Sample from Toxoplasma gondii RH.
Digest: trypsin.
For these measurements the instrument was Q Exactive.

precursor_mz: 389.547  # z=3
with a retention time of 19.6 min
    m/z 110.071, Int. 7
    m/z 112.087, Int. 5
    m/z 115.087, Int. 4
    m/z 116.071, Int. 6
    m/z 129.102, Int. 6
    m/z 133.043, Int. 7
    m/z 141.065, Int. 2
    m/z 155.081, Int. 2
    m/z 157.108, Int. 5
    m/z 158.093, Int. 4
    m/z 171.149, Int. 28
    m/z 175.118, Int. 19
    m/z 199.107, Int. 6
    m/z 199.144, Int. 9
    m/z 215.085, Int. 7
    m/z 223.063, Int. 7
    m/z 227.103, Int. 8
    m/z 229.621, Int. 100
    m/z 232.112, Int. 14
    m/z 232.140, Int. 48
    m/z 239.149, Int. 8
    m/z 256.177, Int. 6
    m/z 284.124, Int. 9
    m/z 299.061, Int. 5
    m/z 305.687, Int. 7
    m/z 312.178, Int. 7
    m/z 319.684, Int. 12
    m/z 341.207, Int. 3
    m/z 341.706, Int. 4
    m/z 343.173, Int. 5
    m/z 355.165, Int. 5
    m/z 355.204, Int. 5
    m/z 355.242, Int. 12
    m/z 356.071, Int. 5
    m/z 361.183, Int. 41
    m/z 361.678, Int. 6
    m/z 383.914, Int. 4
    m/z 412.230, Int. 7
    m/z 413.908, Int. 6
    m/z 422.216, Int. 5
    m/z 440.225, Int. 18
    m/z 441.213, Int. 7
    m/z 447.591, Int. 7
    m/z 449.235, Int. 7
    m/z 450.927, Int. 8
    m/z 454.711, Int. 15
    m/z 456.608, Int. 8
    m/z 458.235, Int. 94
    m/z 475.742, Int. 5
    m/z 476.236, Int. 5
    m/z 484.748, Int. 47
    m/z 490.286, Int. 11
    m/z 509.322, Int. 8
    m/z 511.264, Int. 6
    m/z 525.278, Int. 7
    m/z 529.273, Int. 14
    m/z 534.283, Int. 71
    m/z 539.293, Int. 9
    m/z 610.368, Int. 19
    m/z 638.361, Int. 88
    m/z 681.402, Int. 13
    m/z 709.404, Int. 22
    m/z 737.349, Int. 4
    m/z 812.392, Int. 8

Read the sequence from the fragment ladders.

A neutral mass of 1165.619 Da follows from the precursor at m/z 389.547 with charge 3+.

The y-ion series, read from the C-terminus, with a start of 19.018 (water plus a proton):
y1 175.118: +156.100 = R
y2 232.140: +57.022 = G
y3 361.183: +129.043 = E
y4 458.235: +97.052 = P
y5 529.273: +71.038 = A
y(n) 812.392: +283.119 = a gap that could be P + W
Beyond the last y ion, up to the whole peptide (MH+): 354.23 = a gap, left open

The b-ion series, read from the N-terminus, with a start of 1.007 (one proton):
b2 199.144: +198.137 = a mass that would fit V + V
b3 355.242: +156.098 = R
b5 509.322: +154.080 = a gap that could be G + P
b6 638.361: +129.039 = E
b7 709.404: +71.043 = A

Combined: <198.137>R<154.080>EAPEGR. These steps give only the mass of each gap.

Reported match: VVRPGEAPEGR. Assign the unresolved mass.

198.137 Da is VV, whose residues add up to 198.137.
154.080 Da is PG, whose residues add up to 154.074.
The peptide's calculated mass is 1165.620 Da.

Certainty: 99%
Assignments: Imm-R-NH3 at 112.087 | internal-PG at 155.081 | y1-H2O at 157.108 | y1-NH3 at 158.093 | a2 at 171.149 | y1 at 175.118 | internal-PE-CO at 199.107 | b2 at 199.144 | internal-PE at 227.103 | y4^2+ at 229.621 | y2 at 232.140 | internal-VR at 256.177 | internal-PGE at 284.124 | b6^2+ at 319.684 | y3-H2O at 343.173 | b7^2+ at 355.204 | b3 at 355.242 | y3 at 361.183 | y4-H2O at 440.225 | y4-NH3 at 441.213 | y4 at 458.235 | y9-H2O^2+ at 475.742 | y9-NH3^2+ at 476.236 | y9^2+ at 484.748 | b5 at 509.322 | y5-H2O at 511.264 | y10-H2O^2+ at 525.278 | y5 at 529.273 | y10^2+ at 534.283 | a6 at 610.368 | b6 at 638.361 | a7 at 681.402 | b7 at 709.404 | y8 at 812.392